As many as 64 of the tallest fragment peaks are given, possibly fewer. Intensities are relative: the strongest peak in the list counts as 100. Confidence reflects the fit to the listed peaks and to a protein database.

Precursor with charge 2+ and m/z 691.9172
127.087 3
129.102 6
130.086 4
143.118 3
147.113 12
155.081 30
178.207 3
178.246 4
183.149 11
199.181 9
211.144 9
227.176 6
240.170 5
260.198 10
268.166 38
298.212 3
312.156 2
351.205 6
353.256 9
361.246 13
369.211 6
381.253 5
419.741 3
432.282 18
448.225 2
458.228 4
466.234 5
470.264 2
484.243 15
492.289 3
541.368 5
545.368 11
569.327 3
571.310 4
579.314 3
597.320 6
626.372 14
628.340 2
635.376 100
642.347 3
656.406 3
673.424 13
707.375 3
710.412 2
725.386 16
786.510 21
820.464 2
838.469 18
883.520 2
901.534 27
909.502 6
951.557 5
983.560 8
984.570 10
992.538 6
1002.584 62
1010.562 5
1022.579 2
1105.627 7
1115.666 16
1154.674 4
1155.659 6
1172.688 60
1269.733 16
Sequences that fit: {"IPGLTDLQIATLK": "secure"}
Modified residues: none
Elemental formula: C63H111N15O19
Calculated mass: 1381.8181 Da
Precursor mass error: +1.3 ppm
Bonds covered: 12 of 12
Observed mass: 1381.820 Da
Residues the ladder does not order: none
Peak annotations: 147.113 y1; 260.198 y2; 361.246 y3; 432.282 y4; 545.368 y5; 673.424 y6; 786.510 y7; 901.534 y8; 1002.584 y9; 1115.666 y10; 1172.688 y11; 1269.733 y12; 635.376 y12++; 211.144 b2; 268.166 b3; 381.253 b4; 597.320 b6; 710.412 b7; 838.469 b8; 951.557 b9; 1022.579 b10; 129.102 y1-H2O; 130.086 y1-NH3; 656.406 y6-NH3; 883.520 y8-H2O; 984.570 y9-H2O; 1154.674 y11-H2O; 1155.659 y11-NH3; 626.372 y12-H2O++; 579.314 b6-H2O; 820.464 b8-H2O; 1105.627 b11-H2O; 183.149 a2; 240.170 a3; 353.256 a4; 569.327 a6; 127.087 internal PG-CO; 155.081 internal PG; 369.211 internal PGLT; 458.228 internal TDLQ; 470.264 internal DLQI; 484.243 internal PGLTD

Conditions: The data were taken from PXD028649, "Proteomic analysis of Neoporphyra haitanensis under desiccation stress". Sample source (organism): Pyropia haitanensis. Recorded for this sample: material: thalli; treatment: hydrated (control). Proteolysis: trypsin. Instrument: Orbitrap Fusion Lumos; fragmentation: HCD.